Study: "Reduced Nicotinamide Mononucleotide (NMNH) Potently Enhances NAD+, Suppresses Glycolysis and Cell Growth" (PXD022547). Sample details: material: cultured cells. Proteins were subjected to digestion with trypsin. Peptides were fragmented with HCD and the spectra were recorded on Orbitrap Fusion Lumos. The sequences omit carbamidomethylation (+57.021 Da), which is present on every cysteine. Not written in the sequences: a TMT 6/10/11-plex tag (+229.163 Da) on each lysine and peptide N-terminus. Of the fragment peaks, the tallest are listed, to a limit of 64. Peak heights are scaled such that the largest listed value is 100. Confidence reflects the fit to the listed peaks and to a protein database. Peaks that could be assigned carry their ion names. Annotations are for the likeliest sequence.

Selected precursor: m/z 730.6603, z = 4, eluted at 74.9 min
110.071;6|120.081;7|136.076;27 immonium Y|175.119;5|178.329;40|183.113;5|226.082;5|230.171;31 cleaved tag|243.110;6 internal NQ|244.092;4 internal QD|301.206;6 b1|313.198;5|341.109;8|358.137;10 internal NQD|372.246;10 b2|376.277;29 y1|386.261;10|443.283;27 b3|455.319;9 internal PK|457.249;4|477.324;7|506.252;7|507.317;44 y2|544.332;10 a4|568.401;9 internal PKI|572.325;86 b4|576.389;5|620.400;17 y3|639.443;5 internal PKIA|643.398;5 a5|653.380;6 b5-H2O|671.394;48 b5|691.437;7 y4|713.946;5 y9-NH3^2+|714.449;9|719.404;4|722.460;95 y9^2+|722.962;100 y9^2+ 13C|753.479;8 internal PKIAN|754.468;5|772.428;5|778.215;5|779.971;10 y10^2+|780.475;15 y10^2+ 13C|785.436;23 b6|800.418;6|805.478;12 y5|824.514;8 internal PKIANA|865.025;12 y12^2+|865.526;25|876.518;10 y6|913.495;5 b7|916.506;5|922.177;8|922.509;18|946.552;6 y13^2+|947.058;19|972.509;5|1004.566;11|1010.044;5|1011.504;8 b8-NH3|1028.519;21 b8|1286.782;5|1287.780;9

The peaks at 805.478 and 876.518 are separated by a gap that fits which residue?
Here the gap is 71.040, a match for alanine (A) with its residue mass of 71.037.

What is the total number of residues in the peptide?
21 residues in total.

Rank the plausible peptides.
AAAEVNQDYGLDPKIANAIMK
Reliability: very strong